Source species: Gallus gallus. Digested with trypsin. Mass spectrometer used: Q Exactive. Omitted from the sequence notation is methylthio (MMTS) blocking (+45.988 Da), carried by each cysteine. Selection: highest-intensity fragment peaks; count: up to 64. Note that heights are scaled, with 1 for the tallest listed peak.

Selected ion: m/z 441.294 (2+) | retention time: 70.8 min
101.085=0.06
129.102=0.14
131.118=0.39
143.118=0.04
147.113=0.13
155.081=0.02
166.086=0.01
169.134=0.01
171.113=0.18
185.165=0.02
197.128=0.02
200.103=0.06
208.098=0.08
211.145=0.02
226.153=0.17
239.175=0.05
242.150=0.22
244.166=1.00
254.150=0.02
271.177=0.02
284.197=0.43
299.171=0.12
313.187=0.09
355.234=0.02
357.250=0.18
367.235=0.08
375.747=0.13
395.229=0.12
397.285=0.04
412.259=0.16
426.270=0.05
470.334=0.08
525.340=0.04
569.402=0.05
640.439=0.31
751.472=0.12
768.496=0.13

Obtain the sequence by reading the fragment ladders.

Precursor m/z = 441.294, charge = 2+, neutral mass = 880.573 Da.

y series, C-terminal residue first, counted from water plus a proton (19.018):
y1 147.113: +128.095 = K
y2 244.166: +97.053 = P
y3 357.250: +113.084 = L/I
y5 569.402: +212.152 = tentatively L/I + V, order unknown
y6 640.439: +71.037 = A
Step from the final y ion to the whole peptide (MH+): 241.14 = tentatively L/I + Q, order unknown

The b-ion series, read from the N-terminus, with a start of 1.007 (one proton):
b(n) 242.150: +241.143 = tentatively L/I + Q, order unknown
b(n) 313.187: +71.037 = A
b(n) 426.270: +113.083 = L/I
b(n) 525.340: +99.070 = V
MH+ - H2O - last b ion: 338.23 = residues left unassigned

Result: <241.143>ALVLPK, incomplete where a mass is shown. I and L are not distinguished.

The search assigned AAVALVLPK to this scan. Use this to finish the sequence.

AAV weighs 241.143, for the gap of 241.143.
Calculated mass 880.575 Da; observed 880.573 Da.

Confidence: 99%
Fragment annotation:
244.17,y2
284.20,int. VAL
640.44,y6
242.15,b3
171.11,int. AV
357.25,y3
226.15,y2-H2O
129.10,y1-H2O
147.11,y1
313.19,b4
569.40,y5
426.27,b5
525.34,b6
143.12,int. AV-CO
355.23,int. AVAL
211.15,int. LP